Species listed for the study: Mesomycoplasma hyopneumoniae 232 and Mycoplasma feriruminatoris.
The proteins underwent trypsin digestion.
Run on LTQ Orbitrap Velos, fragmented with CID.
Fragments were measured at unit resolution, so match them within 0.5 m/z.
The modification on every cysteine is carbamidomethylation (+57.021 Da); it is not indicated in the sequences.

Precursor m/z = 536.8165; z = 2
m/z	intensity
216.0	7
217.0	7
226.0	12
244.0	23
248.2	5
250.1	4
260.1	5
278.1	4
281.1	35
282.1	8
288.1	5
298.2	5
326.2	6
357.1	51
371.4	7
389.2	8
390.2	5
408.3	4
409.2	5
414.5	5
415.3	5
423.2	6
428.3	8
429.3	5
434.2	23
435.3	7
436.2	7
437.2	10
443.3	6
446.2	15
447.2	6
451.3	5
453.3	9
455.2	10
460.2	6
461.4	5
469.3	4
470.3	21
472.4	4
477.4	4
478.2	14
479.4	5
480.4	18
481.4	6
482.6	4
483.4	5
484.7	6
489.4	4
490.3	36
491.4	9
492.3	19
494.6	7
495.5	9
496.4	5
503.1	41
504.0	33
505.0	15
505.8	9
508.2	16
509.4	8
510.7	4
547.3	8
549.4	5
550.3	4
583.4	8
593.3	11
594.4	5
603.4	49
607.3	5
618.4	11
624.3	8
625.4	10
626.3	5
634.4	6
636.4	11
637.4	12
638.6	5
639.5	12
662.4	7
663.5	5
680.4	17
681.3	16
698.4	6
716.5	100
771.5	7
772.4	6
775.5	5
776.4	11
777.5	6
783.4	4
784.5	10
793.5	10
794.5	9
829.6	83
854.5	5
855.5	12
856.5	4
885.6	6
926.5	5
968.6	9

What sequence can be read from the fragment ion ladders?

At charge 2+, a precursor m/z of 536.8165 gives a neutral mass of 1071.618 Da.

From the C-terminus, the y series, with water plus one proton (19.018) as its origin:
y2 260.1: +241.1 = a gap that could be K/Q + L/I
y3 389.2: +129.1 = E
y4 490.3: +101.1 = T
y5 603.4: +113.1 = L/I
y6 716.5: +113.1 = L/I
y7 829.6: +113.1 = L/I
Last y ion to whole peptide (MH+): 243.0 = a gap that could be D + K/Q, or E + N, or G + W, or R + S

Reading from the N-terminal end, the b series starts at a proton (1.007):
b2 244.0: +243.0 = a gap that could be D + K/Q, or E + N, or G + W, or R + S
b3 357.1: +113.1 = L/I
b4 470.3: +113.2 = L/I
b5 583.4: +113.1 = L/I
b? 926.5: +343.1 = an open gap
Last b ion to whole peptide (MH+, less water): 128.1 = K/Q

Joining the ladders at b 926.5 and y 260.1: 113.0 = L/I

Reading, N- to C-terminus: (243.0 Da)LLLTEL(K/Q) (unresolved stretches are given as masses). Each L may be isoleucine.

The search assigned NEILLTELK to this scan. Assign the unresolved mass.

NE accounts for the 243.0 gap (calc. 243.086).
Whole peptide: calculated 1071.618 Da, measured 1071.618.

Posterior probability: 99%
What each peak is:
- y2, 260.1
- y3, 389.2
- y4, 490.3
- y5, 603.4
- y6, 716.5
- y7, 829.6
- b2, 244.0
- b3, 357.1
- b4, 470.3
- b5, 583.4
- b8, 926.5
- y4-H2O, 472.4
- b2-H2O, 226.0
- b4-NH3, 453.3
- a2, 216.0
- y4 iso1, 491.4